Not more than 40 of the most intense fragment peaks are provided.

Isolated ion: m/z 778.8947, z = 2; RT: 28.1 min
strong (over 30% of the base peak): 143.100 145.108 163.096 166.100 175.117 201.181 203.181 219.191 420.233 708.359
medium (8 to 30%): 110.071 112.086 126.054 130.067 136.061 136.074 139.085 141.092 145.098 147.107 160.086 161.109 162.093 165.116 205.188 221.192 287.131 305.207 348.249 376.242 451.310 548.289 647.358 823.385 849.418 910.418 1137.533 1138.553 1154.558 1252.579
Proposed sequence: [iTRAQ8plex]-DQVSN[Deamidated]SAFVER
Probability correct: 99%
Alternatives: none
Mods: an iTRAQ 8-plex tag on the N-terminus and deamidation on N5
Elemental formula: C59[13C]7H105N18[15N]O24
Calculated monoisotopic mass: 1555.7785 Da
Explained intensity: 39%
Residues whose order the peaks leave open: S6-F8, V9-E10
Fragment matches: 175.117: y1, 708.359: y6, 823.385: y7, 910.418: y8, 1137.533: y10, 420.233: b1, 548.289: b2, 647.358: b3, 849.418: b5, 1154.558: b8, 287.131: y2-NH3, 112.086: imm R-NH3, 305.207: cleaved tag

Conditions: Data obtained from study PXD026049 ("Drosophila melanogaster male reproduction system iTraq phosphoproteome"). The sample analysed here came from Drosophila melanogaster. Enzyme used for proteolysis: trypsin. MS/MS on Q Exactive HF, fragmentation by HCD.